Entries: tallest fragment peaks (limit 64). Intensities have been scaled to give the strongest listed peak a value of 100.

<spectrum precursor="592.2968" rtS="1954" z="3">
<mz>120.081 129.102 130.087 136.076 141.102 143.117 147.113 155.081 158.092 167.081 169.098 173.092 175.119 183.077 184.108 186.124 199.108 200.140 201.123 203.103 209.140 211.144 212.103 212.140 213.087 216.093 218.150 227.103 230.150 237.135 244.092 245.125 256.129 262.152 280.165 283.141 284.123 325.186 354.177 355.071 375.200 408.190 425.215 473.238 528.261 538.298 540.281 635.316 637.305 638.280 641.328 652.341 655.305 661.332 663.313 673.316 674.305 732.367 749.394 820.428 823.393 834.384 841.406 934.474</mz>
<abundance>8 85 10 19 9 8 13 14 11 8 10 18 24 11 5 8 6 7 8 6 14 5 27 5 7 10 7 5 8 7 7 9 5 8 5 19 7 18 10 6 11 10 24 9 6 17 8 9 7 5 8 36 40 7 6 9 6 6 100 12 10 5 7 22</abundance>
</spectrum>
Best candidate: EATKQDPANAPNIYSR
Probability: 99%
Modified residues: none; Calculated monoisotopic mass: 1773.8646 Da; Precursor error: +2.2 ppm; Matched intensity: 66%; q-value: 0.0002; Neutral mass: 1773.869 Da; Order not fixed by the main ion series: E1-D6, P7-A8
Assigned peaks: y6 749.39 | b6-H2O 655.31 | y5 652.34 | internal-PN 212.10 | y1 175.12 | y3 425.22 | y8 934.47 | Imm-Y 136.08 | internal-PAN 283.14 | a2 173.09 | internal-PNI 325.19 | y4 538.30 | y7 820.43 | y6++ 375.20 | b2-H2O 183.08 | y1-NH3 158.09 | internal-PA 169.10 | y3-NH3 408.19 | b8-H2O 823.39 | internal-PANA 354.18 | internal-PA-CO 141.10 | y5-NH3 635.32 | internal-TKQD 473.24 | b6 673.32 | y2-NH3 245.13 | internal-TK 230.15 | y2 262.15 | b5-H2O 540.28 | b3-H2O 284.12 | internal-DP 213.09 | b8 841.41 | internal-QD 244.09 | y6-NH3 732.37 | internal-TK-H2O 212.14 | internal-PN-CO 184.11

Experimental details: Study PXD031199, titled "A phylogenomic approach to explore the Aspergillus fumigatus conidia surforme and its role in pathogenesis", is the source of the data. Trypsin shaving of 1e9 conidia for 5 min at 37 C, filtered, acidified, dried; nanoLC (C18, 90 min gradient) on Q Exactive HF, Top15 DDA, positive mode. Recorded for this sample: material: conidial surface peptides (trypsin shaving); medium: potato dextrose agar. Cleavage enzyme: trypsin. The mass spectrometer used for acquisition was Q Exactive HF.